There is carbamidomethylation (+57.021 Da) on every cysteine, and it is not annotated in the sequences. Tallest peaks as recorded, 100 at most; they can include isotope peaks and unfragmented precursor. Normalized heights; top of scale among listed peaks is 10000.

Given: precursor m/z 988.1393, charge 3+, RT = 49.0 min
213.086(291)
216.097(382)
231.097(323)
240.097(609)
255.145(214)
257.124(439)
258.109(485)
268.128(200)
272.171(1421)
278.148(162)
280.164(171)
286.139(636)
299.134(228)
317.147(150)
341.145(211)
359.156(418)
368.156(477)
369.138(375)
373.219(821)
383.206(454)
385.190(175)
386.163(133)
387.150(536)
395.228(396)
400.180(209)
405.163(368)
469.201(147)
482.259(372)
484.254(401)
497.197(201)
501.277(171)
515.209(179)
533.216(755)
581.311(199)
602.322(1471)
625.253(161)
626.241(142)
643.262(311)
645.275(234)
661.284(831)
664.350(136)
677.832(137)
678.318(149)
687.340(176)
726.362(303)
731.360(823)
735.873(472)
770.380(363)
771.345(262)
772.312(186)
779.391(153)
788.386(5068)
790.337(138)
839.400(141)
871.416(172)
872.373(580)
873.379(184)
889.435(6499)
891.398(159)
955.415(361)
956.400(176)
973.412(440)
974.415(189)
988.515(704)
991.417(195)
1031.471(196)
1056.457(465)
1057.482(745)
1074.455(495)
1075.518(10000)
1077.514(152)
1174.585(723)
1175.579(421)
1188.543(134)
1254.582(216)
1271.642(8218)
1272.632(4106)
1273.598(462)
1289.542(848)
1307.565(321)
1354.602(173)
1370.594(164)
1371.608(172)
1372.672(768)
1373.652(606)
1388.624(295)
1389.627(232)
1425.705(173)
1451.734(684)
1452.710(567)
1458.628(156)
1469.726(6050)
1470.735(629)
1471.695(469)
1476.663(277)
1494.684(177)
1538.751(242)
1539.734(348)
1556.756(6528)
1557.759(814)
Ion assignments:
m/z 272.171: y2 +PR
m/z 373.219: y3 +T
m/z 501.277: y4 +Q
m/z 602.322: y5 +T
m/z 731.360: y6 +E
m/z 788.386: y7 +G
m/z 889.435: y8 +T
m/z 1075.518: y9 +W
m/z 1174.585: y10 +V
m/z 1271.642: y11 +P
m/z 1372.672: y12 +T
m/z 1469.726: y13 +P
m/z 1556.756: y14 +S
m/z 405.163: b4
m/z 533.216: b5 +Q
m/z 661.284: b6 +Q
m/z 991.417: b9 +QTT
m/z 1307.565: b12 +TNT
m/z 255.145: y2-17
m/z 484.254: y4-17
m/z 770.380: y7-18
m/z 771.345: y7-17
m/z 871.416: y8-18
m/z 1057.482: y9-18
m/z 1254.582: y11-17
m/z 677.832: y12-18(2+)
m/z 678.318: y12-17(2+)
m/z 1451.734: y13-18
m/z 1452.710: y13-17
m/z 726.362: y13-18(2+)
m/z 1538.751: y14-18
m/z 1539.734: y14-17
m/z 258.109: b3-18
m/z 387.150: b4-18
m/z 515.209: b5-18
m/z 643.262: b6-18
m/z 772.312: b7-17
m/z 872.373: b8-18
m/z 973.412: b9-18
m/z 1074.455: b10-18
m/z 1289.542: b12-18
m/z 1388.624: b13-18
m/z 1476.663: b14-17
m/z 213.086: internal-TE-18
m/z 216.097: internal-TN
m/z 231.097: internal-TE
m/z 257.124: internal-QQ
m/z 268.128: internal-SPT-18
m/z 286.139: internal-SPT
m/z 299.134: internal-TTN-18
m/z 317.147: internal-TTN
m/z 341.145: internal-TEQ-18
m/z 359.156: internal-TEQ
m/z 368.156: internal-EQQ-18
m/z 383.206: internal-PVW
m/z 386.163: internal-EQQ
m/z 395.228: internal-PTPV
m/z 873.379: b8-18 isotope
m/z 974.415: b9-18 isotope
m/z 1175.579: y10 isotope
m/z 1389.627: b13-18 isotope
m/z 1470.735: y13 isotope
m/z 1557.759: y14 isotope
Shortlist: {"SSTEQQQTTTNTVSPTPVWTGETQTPR": "99%"}
Precursor error: +0.3 ppm; Share of listed intensity explained: 83%; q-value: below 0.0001; Protein's organism: Sordaria macrospora

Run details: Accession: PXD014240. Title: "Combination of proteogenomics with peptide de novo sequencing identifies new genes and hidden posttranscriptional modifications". Source species: Sordaria macrospora. Recorded for this sample: strain: R19027 (wild type); genotype: wild type; genome: PRJNA391581; material: mycelium; time: 7 days; medium: BMM liquid medium; method: trypsin digestion, pH 8. The enzyme used for digestion was trypsin.